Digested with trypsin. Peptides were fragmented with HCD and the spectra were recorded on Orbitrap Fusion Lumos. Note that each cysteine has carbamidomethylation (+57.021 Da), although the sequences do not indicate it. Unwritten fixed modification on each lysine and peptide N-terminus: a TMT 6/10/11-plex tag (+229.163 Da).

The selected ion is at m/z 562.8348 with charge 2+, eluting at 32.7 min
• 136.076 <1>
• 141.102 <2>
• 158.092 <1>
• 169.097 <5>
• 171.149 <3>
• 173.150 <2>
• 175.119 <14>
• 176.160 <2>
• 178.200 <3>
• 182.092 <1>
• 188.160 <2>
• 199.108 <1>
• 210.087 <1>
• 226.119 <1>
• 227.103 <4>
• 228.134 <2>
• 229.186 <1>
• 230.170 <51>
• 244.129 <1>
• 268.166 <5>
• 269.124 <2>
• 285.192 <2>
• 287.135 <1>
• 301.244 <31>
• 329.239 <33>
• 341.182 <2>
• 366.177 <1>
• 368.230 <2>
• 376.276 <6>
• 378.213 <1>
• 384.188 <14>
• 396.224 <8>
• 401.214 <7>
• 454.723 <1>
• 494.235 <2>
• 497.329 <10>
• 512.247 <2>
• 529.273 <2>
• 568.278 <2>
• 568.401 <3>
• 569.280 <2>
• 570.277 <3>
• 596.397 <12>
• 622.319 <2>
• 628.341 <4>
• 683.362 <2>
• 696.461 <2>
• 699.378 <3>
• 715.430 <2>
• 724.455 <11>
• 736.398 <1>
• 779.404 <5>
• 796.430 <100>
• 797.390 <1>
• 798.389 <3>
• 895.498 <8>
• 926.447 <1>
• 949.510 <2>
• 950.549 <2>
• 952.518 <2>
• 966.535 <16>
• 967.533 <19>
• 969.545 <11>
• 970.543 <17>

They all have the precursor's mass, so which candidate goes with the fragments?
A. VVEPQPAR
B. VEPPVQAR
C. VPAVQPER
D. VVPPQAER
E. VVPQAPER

C; VPAVQPER. b and y ions matched in the spectrum: 4 for A, 4 for B, 11 for C, 4 for D and 6 for E.

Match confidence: confident, 99%
Fragment assignments: 141.102: int(PA-CO), 158.092: y1-NH3+, 169.097: int(PA), 175.119: y1+, 199.108: int(PE-CO), 226.119: int(QP), 227.103: int(PE), 228.134: int(VQ), 230.170: whole tag, 268.166: int(PAV), 287.135: y2-NH3+, 301.244: a1+, 329.239: b1+, 384.188: y3-NH3+, 396.224: int(PAVQ), 401.214: y3+, 497.329: b3+, 512.247: y4-NH3+, 529.273: y4+, 568.401: a4+, 596.397: b4+, 622.319: int(PAVQPE), 628.341: y5+, 696.461: a5+, 699.378: y6+, 724.455: b5+, 779.404: y7-NH3+, 796.430: y7+, 950.549: b7+